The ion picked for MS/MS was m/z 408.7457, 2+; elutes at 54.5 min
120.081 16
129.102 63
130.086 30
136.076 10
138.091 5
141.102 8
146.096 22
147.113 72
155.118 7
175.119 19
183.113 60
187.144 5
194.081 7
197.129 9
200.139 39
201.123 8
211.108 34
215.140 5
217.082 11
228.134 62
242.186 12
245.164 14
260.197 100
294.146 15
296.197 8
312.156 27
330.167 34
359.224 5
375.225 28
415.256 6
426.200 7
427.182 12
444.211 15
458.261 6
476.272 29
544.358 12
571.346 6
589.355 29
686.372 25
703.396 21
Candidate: LNLTDLK
Match probability: 99%
Formula: C36H65N9O12
Theoretical neutral mass: 815.4753 Da
Error: +1.9 ppm
Intensity explained: 73%
Bonds covered: 6 of 6
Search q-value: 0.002
Organism: Treponema denticola
Neutral mass: 815.477 Da
Order taken from the database: none
Annotation:
  129.10 y1-H2O+
  130.09 y1-NH3+
  147.11 y1+
  187.14 int(LT-CO)
  197.13 int(LT-H2O)
  200.14 a2+
  211.11 b2-NH3+
  215.14 int(LT)
  217.08 int(TD)
  228.13 b2+
  242.19 y2-H2O+
  260.20 y2+
  312.16 int(LTD-H2O)
  330.17 int(LTD)
  375.23 y3+
  444.21 int(NLTD)
  458.26 y4-H2O+
  476.27 y4+
  571.35 y5-H2O+
  589.36 y5+
  686.37 y6-NH3+
  703.40 y6+

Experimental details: This sample is of Treponema denticola ATCC 35405 origin. Sample details: strain: ATCC 35405. Proteins were subjected to digestion with trypsin. The mass spectrometer used was Q Exactive, with HCD as the fragmentation method.